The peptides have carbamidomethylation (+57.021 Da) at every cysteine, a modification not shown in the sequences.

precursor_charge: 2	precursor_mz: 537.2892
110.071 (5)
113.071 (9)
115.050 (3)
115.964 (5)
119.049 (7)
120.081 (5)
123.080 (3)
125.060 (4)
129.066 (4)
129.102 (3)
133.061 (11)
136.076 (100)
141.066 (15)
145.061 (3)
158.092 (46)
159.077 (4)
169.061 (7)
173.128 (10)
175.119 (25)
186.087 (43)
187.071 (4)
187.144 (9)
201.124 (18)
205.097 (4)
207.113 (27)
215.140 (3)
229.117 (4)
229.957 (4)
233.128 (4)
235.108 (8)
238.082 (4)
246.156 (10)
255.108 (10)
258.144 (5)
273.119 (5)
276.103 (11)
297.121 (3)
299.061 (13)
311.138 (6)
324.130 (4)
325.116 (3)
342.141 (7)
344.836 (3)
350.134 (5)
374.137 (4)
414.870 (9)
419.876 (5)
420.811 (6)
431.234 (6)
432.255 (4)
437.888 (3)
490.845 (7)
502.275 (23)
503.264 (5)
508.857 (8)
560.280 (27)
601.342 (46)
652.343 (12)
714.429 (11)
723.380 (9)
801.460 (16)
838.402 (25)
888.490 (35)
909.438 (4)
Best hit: NASSIVANAAR
P(correct): 99%
Precursor mass error: +1.2 ppm
Intensity explained: 39%
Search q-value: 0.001
Measured neutral mass: 1072.564 Da
Specificity: one end was not made by the enzyme
Annotated peaks:
110.071 (5) = ?
113.071 (9) = ?
115.050 (3) = ?
115.964 (5) = ?
119.049 (7) = ?
120.081 (5) = ?
123.080 (3) = ?
125.060 (4) = ?
129.066 (4) = ?
129.102 (3) = ?
133.061 (11) = ?
136.076 (100) = ?
141.066 (15) = ?
145.061 (3) = ?
158.092 (46) = a2
159.077 (4) = ?
169.061 (7) = b2-NH3
173.128 (10) = ?
175.119 (25) = y1
186.087 (43) = b2
187.071 (4) = ?
187.144 (9) = ?
201.124 (18) = ?
205.097 (4) = ?
207.113 (27) = ?
215.140 (3) = ?
229.117 (4) = ?
229.957 (4) = ?
233.128 (4) = ?
235.108 (8) = ?
238.082 (4) = ?
246.156 (10) = y2
255.108 (10) = b3-H2O
258.144 (5) = ?
273.119 (5) = b3
276.103 (11) = ?
297.121 (3) = ?
299.061 (13) = ?
311.138 (6) = ?
324.130 (4) = ?
325.116 (3) = ?
342.141 (7) = b4-H2O
344.836 (3) = ?
350.134 (5) = ?
374.137 (4) = ?
414.870 (9) = ?
419.876 (5) = ?
420.811 (6) = ?
431.234 (6) = y4
432.255 (4) = ?
437.888 (3) = ?
490.845 (7) = ?
502.275 (23) = y5
503.264 (5) = ?
508.857 (8) = ?
560.280 (27) = ?
601.342 (46) = y6
652.343 (12) = ?
714.429 (11) = y7
723.380 (9) = ?
801.460 (16) = y8
838.402 (25) = ?
888.490 (35) = y9
909.438 (4) = ?

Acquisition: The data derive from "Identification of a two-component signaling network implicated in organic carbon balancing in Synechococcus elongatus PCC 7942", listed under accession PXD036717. Sample origin: Synechococcus elongatus PCC 7942 = FACHB-805. Recorded for this sample: strain: PCC 7942; material: cells; genotype: sucrose export strain (CscB-SPS); extract: streptavidin-enriched biotinylated proteins; comparison: ManS-APEX2 bait versus parent strain without fusion. Digestion enzyme: trypsin. Instrument of acquisition: Q Exactive. Multiply charged fragments may be listed at their singly charged m/z, since the data were charge-deconvoluted.